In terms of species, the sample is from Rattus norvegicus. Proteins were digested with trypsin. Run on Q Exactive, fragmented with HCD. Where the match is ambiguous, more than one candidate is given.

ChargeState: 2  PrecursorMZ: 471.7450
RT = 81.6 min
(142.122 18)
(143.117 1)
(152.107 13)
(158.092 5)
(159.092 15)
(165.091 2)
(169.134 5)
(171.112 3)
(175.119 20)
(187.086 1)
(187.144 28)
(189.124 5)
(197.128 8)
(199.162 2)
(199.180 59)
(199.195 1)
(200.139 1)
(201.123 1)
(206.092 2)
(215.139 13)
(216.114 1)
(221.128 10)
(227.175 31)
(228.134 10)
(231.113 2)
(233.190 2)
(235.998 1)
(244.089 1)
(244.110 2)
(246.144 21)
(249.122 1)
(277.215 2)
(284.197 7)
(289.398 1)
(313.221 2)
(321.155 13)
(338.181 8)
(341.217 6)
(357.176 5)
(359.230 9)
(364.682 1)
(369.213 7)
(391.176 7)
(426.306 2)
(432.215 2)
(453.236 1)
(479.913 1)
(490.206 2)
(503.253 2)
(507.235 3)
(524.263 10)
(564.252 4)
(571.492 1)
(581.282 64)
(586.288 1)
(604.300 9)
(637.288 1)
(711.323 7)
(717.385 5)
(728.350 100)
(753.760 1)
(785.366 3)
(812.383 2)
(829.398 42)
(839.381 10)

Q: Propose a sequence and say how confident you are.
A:
- LTFGWYR - 0.99

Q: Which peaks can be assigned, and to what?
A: 728.350 is y5 | 581.282 is y4 | 829.398 is y6 | 187.144 is a2 | 175.119 is y1 | 159.092 is imm. W | 215.139 is b2 | 321.155 is y2-NH3 | 524.263 is y3 | 221.128 is internal TF-CO | 197.128 is b2-H2O | 338.181 is y2 | 711.323 is y5-NH3 | 391.176 is internal FGW | 158.092 is y1-NH3 | 564.252 is y4-NH3 | 507.235 is y3-NH3 | 231.113 is internal TF-H2O | 364.682 is y5++ | 249.122 is internal TF

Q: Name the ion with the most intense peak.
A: Assignment for m/z 728.350: y5, i.e. the last 5 residues (FGWYR), charge 1+.